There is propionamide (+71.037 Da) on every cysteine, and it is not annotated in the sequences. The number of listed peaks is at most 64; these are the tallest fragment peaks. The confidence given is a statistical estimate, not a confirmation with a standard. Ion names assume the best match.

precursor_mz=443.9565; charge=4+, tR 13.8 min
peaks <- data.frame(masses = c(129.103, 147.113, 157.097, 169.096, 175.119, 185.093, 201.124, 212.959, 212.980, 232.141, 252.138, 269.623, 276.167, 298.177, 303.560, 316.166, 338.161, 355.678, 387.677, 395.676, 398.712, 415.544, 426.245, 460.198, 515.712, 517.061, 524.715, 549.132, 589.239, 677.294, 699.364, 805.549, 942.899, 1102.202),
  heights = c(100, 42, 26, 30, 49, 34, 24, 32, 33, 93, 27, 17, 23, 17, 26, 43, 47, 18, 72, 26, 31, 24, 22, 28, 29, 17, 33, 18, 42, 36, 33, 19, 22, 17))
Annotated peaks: 175.12 -> y1 +R, 252.14 -> y4^2+ +RGD, 338.16 -> y6^2+ +GD, 395.68 -> y7^2+ +D, 460.20 -> y8^2+ +E, 524.72 -> y9^2+ +E, 589.24 -> y10^2+ +E, 515.71 -> y9-H2O^2+
Best candidate: KLPEQEEEDGDRGDR
How sure: confident
Other contenders: none
Modified residues: none
Molecular formula: C70H113N23O31
Error: -0.2 ppm
Share of listed intensity explained: 24%
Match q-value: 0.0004
Protein: Protein phosphatase 1F (PPM1F, E1BF95)
Position in protein: 94-108
Precursor neutral mass: 1771.797 Da
Order taken from the database: K1-Q5, G10-D11, R12-D14

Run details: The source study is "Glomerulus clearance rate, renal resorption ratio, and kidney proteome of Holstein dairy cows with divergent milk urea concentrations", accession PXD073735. Taxonomy: Bos taurus. Experimental condition: strain: German Holstein; material: kidney cortex and medulla; medium: total mixed ration, 15% crude protein. Proteins were digested with trypsin. Acquired on Q Exactive HF.